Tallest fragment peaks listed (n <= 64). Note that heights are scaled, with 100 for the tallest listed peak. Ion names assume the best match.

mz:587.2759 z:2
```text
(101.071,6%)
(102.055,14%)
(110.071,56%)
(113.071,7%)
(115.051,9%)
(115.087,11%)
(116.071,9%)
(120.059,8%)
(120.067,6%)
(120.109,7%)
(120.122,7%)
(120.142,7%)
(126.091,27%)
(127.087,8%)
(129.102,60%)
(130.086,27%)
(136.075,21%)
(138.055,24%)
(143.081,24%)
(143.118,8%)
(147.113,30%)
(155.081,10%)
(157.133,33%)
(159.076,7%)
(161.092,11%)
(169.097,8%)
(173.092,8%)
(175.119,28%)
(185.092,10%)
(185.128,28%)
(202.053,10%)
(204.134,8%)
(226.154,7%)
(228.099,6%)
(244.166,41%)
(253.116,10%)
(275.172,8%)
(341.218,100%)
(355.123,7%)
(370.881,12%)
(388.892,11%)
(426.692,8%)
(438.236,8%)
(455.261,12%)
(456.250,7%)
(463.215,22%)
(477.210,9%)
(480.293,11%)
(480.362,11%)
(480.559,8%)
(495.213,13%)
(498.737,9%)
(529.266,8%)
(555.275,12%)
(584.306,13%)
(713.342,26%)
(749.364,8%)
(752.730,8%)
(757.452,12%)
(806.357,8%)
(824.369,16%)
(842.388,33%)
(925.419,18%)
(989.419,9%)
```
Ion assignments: 147.113 [y1 +K]; 244.166 [y2 +P]; 341.218 [y3 +P]; 455.261 [y4 +N]; 584.306 [y5 +E]; 713.342 [y6 +E]; 842.388 [y7 +E]; 989.419 [y8 +M(ox)]; 495.213 [y8(2+)]; 185.128 [b2 +LA]; 129.102 [y1-18]; 130.086 [y1-17]; 226.154 [y2-18]; 438.236 [y4-17]; 925.419 [y8-64]; 463.215 [y8-64(2+)]; 157.133 [a2]; 555.275 [p-64(2+)]; 102.055 [imm(E)]
Possible peptides:
  LAM(ox)EEENPPK [confident, 99%]
Share of listed intensity explained: 49%; Cleavages seen: 8 of 9; From protein: 3'-5' exonuclease (WRNexo, Q9VE86); Protein positions: 82-91; Residues whose order the peaks leave open: L1-A2

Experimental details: Sample from Drosophila melanogaster. Digestion was done with trypsin. Fragmentation by HCD; spectra measured on Q Exactive.